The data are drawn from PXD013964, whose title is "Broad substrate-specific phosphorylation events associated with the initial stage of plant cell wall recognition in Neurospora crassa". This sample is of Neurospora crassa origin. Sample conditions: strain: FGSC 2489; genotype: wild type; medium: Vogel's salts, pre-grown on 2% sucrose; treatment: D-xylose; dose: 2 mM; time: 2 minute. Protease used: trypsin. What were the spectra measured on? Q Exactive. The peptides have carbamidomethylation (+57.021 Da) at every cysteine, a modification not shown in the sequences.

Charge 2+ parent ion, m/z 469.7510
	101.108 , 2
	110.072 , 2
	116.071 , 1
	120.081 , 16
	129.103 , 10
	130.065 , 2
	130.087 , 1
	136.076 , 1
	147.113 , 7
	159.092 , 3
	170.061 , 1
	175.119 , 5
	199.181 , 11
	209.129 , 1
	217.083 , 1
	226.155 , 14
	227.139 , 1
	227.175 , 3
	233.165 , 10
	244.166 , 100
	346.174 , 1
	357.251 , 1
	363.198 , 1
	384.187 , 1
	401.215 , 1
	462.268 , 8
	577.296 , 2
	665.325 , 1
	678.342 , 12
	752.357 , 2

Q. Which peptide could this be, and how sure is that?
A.
1) FITDVSTR - 99%

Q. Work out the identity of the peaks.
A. 120.081 (immonium F), 678.342 (y6), 233.165 (a2), 462.268 (y4), 175.119 (y1), 577.296 (y5), 363.198 (y3), 346.174 (y3-17)

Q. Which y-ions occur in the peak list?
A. y1, y3, y4, y5 and y6.